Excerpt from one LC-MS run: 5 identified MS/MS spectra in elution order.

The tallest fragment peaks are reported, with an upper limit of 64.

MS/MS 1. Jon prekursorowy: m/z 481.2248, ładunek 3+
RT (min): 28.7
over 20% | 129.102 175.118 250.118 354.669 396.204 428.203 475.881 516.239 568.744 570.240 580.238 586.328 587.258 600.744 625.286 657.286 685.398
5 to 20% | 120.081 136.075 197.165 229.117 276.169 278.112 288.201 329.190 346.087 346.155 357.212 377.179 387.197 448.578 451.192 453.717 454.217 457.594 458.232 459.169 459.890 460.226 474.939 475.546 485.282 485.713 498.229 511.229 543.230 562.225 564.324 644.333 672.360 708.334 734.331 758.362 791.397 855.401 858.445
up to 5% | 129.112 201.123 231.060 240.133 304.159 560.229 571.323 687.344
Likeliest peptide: KLDDDFKEM[Oxidation]ER 0.99
Share of listed intensity explained: 65%
Peak assignments: imm(F) = 120.081 | imm(R) = 129.112 | y1+ = 175.118 | int LD-CO = 201.123 | int LD = 229.117 | int DD = 231.060 | int FK = 276.169 | y2+ = 304.159 | int DDD = 346.087 | y5-NH3++ = 346.155 | y5++ = 354.669 | b3+ = 357.212 | y3-CH4SO+ = 387.197 | y6-CH4SO++ = 396.204 | y6++ = 428.203 | y3+ = 451.192 | y7-CH4SO++ = 453.717 | int LDDD = 459.169 | prec-CH4SO+++ = 459.890 | prec-CH4SO+++ isotope = 460.226 | prec-NH3+++ = 475.546 | prec-NH3+++ isotope = 475.881 | y7++ = 485.713 | y8-CH4SO++ = 511.229 | y4-CH4SO+ = 516.239 | y8++ = 543.230 | y4-H2O+ = 562.225 | y9-CH4SO++ = 568.744 | b5-NH3+ = 570.240 | y4+ = 580.238 | b5+ = 587.258 | y9++ = 600.744 | y10-CH4SO++ = 625.286 | y5-CH4SO+ = 644.333 | y10++ = 657.286 | y5+ = 708.334 | b6+ = 734.331 | y6-CH4SO+ = 791.397 | y6+ = 855.401

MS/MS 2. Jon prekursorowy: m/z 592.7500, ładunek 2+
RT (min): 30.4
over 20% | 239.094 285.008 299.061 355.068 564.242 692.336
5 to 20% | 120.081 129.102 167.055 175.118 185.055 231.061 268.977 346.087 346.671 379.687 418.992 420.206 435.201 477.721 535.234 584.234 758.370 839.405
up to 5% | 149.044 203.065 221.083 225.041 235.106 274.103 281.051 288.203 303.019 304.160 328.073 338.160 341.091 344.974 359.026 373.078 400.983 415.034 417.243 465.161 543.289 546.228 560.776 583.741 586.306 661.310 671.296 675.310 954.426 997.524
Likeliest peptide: DDDFKEMER 0.90
Share of listed intensity explained: 41%
Peak assignments: imm(F) = 120.081 | y1+ = 175.118 | a2+ = 203.065 | b2+ = 231.061 | y2+ = 304.160 | b3-H2O+ = 328.073 | y5-NH3++ = 338.160 | b3+ = 346.087 | y5++ = 346.671 | y6++ = 420.206 | y3+ = 435.201 | y7++ = 477.721 | y8++ = 535.234 | y4-H2O+ = 546.228 | y4+ = 564.242 | prec-H2O++ = 583.741 | prec-NH3++ = 584.234 | y5-NH3+ = 675.310 | y5+ = 692.336 | y6+ = 839.405 | y7+ = 954.426

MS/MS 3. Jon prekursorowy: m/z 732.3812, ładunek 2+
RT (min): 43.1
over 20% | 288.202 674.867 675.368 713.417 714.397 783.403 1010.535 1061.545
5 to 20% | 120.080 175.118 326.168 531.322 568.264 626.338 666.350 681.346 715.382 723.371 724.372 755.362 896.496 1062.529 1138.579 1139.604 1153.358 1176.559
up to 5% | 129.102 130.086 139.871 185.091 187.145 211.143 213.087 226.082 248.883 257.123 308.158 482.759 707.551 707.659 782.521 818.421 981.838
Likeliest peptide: DPLQNLHDKDLR 0.99
Share of listed intensity explained: 73%
Peak assignments: y1+ = 175.118 | a2+ = 185.091 | int PL = 211.143 | b2+ = 213.087 | y2+ = 288.202 | b3-H2O+ = 308.158 | b3+ = 326.168 | y4+ = 531.322 | b5+ = 568.264 | y10++ = 626.338 | y11-NH3++ = 666.350 | y11++ = 674.867 | y11++ isotope = 675.368 | b6+ = 681.346 | prec-H2O++ = 723.371 | y6+ = 783.403 | b7+ = 818.421 | y7+ = 896.496 | y8+ = 1010.535 | b9+ = 1061.545 | y9+ = 1138.579 | b10+ = 1176.559

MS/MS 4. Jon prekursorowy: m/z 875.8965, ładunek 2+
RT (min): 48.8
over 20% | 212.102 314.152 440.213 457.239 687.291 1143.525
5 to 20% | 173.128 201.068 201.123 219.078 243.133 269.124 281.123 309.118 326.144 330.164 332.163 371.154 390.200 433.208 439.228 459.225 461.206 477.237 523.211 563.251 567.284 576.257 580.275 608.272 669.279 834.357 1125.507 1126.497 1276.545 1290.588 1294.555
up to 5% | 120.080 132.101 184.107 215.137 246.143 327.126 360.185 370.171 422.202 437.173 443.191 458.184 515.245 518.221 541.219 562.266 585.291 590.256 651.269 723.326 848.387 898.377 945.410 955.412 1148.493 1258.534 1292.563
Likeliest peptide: MSLEFPTGDSTQPNGGL 0.99
Share of listed intensity explained: 69%
Peak assignments: imm(F) = 120.080 | y1+ = 132.101 | int SL-CO = 173.128 | int PN-CO = 184.107 | b2-H2O+ = 201.068 | int SL = 201.123 | int PN = 212.102 | int LE-CO = 215.137 | b2+ = 219.078 | int LE = 243.133 | y3+ = 246.143 | int PNG = 269.124 | b3-H2O+ = 314.152 | int PNGG = 326.144 | int SLE = 330.164 | b3+ = 332.163 | y4+ = 360.185 | int PTGD = 371.154 | int LEF = 390.200 | a4+ = 433.208 | y5-NH3+ = 440.213 | b4-H2O+ = 443.191 | y5+ = 457.239 | int PTGDS = 458.184 | b4+ = 461.206 | a5+ = 580.275 | y6+ = 585.291 | b5-H2O+ = 590.256 | b5+ = 608.272 | y12-H2O+ = 1125.507 | y12-NH3+ = 1126.497 | y12+ = 1143.525 | b11-H2O+ = 1148.493 | b12-H2O+ = 1276.545 | y13+ = 1290.588 | b12+ = 1294.555

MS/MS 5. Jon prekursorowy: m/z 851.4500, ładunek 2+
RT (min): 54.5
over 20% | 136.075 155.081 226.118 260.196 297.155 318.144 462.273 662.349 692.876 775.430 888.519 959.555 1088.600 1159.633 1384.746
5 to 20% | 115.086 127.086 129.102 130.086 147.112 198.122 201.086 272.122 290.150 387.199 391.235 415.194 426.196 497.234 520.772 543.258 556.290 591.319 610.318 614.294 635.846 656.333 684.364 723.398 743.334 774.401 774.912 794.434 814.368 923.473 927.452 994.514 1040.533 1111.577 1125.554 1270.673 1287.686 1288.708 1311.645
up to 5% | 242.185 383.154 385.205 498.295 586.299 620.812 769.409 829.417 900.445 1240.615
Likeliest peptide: PGYPQAEALLAEAMLK 0.90
Share of listed intensity explained: 89%
Peak assignments: a2+ = 127.086 | y1-H2O+ = 129.102 | y1-NH3+ = 130.086 | imm(Y) = 136.075 | y1+ = 147.112 | b2+ = 155.081 | int PQ-CO = 198.122 | int AE = 201.086 | int PQ = 226.118 | y2-H2O+ = 242.185 | y2+ = 260.196 | int AEA = 272.122 | a3+ = 290.150 | int PQA = 297.155 | b3+ = 318.144 | int AEAL = 385.205 | a4+ = 387.199 | y3+ = 391.235 | b4+ = 415.194 | int PQAE = 426.196 | y4+ = 462.273 | int PQAEA = 497.234 | b5+ = 543.258 | a6+ = 586.299 | y5+ = 591.319 | int PQAEAL = 610.318 | b6+ = 614.294 | y12-NH3++ = 635.846 | y6+ = 662.349 | y13-NH3++ = 684.364 | y13++ = 692.876 | b7+ = 743.334 | y14++ = 774.401 | y7+ = 775.430 | b8+ = 814.368 | y8+ = 888.519 | b9+ = 927.452 | y9+ = 959.555 | b10+ = 1040.533 | y10+ = 1088.600 | b11+ = 1111.577 | y11+ = 1159.633 | b12+ = 1240.615 | y12-NH3+ = 1270.673 | y12+ = 1287.686 | b13+ = 1311.645 | y13+ = 1384.746

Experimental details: Sample species: Homo sapiens. Frag. method: HCD.